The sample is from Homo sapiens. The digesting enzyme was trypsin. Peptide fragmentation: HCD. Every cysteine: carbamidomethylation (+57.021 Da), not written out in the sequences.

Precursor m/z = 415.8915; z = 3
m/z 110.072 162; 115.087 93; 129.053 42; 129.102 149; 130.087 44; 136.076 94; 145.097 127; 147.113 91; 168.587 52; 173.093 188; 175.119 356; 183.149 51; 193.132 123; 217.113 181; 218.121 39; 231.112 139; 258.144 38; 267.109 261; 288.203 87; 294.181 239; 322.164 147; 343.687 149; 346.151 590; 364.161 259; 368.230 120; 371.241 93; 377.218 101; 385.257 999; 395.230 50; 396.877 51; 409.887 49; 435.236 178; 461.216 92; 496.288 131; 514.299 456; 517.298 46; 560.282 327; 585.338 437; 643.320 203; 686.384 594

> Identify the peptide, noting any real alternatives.
HEPPVTAEPIR (0.99)

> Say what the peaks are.
110.072 -> H immonium | 145.097 -> internal TA-CO | 173.093 -> internal TA | 175.119 -> y1 | 193.132 -> y3++ | 231.112 -> b4++ | 267.109 -> b2 | 288.203 -> y2 | 294.181 -> internal PPV | 322.164 -> b6-H2O++ | 346.151 -> b3-H2O | 364.161 -> b3 | 368.230 -> y3-NH3 | 385.257 -> y3 | 395.230 -> internal PPVT | 409.887 -> precursor-H2O+++ | 461.216 -> b4 | 496.288 -> y4-H2O | 514.299 -> y4 | 560.282 -> b5 | 585.338 -> y5 | 643.320 -> b6-H2O | 686.384 -> y6

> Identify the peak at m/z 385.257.
m/z 385.257 corresponds to y3, i.e. the last 3 residues (PIR), charge 1+.